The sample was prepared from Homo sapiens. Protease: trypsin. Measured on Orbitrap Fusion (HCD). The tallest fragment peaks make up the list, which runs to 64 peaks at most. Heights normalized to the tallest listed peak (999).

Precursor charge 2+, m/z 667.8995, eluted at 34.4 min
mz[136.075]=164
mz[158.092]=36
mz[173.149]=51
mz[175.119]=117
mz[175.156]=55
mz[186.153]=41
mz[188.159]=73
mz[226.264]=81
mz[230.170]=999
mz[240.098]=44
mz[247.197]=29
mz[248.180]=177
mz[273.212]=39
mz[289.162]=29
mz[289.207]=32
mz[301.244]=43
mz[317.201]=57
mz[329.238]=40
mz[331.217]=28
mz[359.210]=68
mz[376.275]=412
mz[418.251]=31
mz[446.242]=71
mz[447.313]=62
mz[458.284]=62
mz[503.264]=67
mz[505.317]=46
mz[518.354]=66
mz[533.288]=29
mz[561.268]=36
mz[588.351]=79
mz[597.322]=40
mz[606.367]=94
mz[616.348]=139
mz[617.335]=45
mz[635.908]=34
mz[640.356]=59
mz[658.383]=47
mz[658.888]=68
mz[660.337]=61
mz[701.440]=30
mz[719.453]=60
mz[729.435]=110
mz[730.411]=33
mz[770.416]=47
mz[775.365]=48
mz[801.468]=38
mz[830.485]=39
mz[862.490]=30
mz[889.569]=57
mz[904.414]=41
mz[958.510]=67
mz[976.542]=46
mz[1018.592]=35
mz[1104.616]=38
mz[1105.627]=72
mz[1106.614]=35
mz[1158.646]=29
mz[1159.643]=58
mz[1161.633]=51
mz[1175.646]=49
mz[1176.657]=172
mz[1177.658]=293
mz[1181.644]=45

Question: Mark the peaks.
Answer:
| m/z | ion |
|---|---|
| 230.170 | cleaved tag |
| 376.275 | y1 |
| 616.348 | b4 |
| 729.435 | b5 |
| 606.367 | y3 |
| 588.351 | y3-H2O |
| 446.242 | b2 |
| 658.888 | precursor-H2O 2+ |
| 503.264 | b3 |
| 719.453 | y4 |
| 889.569 | y6 |
| 317.201 | b1 |
| 505.317 | y2 |
| 830.485 | b6 |
| 1018.592 | y7 |
| 289.207 | a1 |
| 418.251 | a2 |
| 701.440 | y4-H2O |

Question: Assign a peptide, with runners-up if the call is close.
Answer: [TMT6plex]-SEGLITEK[TMT6plex]
Probability correct: 99%

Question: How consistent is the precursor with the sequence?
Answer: Against the calculated m/z of 667.9002, the error is -1.1 ppm.

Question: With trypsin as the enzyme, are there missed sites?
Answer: No missed cleavages.